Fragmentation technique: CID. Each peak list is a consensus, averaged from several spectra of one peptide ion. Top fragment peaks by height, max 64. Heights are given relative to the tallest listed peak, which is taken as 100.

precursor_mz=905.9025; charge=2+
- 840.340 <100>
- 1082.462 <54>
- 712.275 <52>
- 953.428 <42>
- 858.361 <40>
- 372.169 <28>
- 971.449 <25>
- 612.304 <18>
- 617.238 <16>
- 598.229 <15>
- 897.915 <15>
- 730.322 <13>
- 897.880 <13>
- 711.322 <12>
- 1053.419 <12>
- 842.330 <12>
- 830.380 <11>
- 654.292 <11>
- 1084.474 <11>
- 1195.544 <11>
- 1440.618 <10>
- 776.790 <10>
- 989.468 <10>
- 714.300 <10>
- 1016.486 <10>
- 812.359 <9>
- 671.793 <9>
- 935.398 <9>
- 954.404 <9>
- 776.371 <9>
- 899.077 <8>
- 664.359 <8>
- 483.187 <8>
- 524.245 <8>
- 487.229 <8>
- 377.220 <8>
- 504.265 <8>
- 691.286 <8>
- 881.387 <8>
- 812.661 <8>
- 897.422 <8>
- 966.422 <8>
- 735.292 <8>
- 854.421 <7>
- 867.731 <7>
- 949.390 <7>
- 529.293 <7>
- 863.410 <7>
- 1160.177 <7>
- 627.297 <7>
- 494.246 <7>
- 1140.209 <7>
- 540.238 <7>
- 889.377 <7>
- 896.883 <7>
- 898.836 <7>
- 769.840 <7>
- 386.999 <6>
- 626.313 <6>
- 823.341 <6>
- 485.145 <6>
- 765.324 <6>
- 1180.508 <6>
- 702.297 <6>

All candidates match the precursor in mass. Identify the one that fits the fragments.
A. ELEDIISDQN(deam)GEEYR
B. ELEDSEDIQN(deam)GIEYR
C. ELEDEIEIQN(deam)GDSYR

Option C.

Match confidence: firm
Fragment assignments: y7 = 840.34; y9 = 1082.46; y6 = 712.28; y8 = 953.43; b7 = 858.36; b3 = 372.17; b8 = 971.45; b5-H2O = 598.23; b6-H2O = 711.32; y11-NH3^2 = 654.29; y10 = 1195.54; y8-H2O = 935.40; y4 = 540.24; precursor-H2O^2 = 896.88